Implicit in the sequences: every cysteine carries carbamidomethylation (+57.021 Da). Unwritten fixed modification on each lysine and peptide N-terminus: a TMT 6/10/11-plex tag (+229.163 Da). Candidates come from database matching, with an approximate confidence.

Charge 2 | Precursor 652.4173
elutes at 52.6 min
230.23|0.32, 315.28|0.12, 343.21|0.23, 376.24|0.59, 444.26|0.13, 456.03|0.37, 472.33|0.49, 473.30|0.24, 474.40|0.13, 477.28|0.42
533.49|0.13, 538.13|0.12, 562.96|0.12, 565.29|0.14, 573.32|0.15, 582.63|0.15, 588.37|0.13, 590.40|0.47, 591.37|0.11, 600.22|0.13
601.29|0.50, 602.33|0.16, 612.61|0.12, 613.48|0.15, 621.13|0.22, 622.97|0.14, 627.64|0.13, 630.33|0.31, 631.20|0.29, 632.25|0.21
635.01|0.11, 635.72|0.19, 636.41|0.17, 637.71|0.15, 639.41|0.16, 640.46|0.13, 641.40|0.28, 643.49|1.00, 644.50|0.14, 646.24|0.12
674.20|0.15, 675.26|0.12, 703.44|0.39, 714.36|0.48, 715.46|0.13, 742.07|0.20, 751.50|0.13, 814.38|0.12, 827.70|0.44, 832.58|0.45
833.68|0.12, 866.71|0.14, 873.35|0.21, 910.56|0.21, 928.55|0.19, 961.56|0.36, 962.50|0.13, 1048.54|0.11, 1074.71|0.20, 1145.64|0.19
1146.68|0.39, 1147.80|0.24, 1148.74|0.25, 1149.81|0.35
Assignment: IEELITK [30%] or LEELITK [30%] or LEELLTK [30%] or EIEILTK [5%]
Assigned peaks, assuming the first: 315.28 (a1) | 343.21 (b1) | 376.24 (y1) | 444.26 (a2) | 472.33 (b2) | 477.28 (y2) | 573.32 (a3 or y3-NH3) | 590.40 (y3) | 591.37 (y3+i) | 601.29 (b3) | 602.33 (b3+i) | 643.49 (p-H2O(2+)) | 703.44 (y4) | 714.36 (b4) | 715.46 (b4+i) | 832.58 (y5) | 833.68 (y5+i) | 910.56 (b6-H2O) | 928.55 (b6) | 961.56 (y6) | 962.50 (y6+i)

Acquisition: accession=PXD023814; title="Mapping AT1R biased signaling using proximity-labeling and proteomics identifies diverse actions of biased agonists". Organism(s): Homo sapiens. Experimental condition: material: cells (streptavidin-enriched proximity-labeled proteins); genotype: doxycycline-inducible AT1R-APEX overexpression; extract: biotin-streptavidin enrichment; method: TMT multiplexed labeling, Orbitrap. Digestion of the proteins employed trypsin. Fragmentation = CID. Fragment tolerance: 0.5 m/z.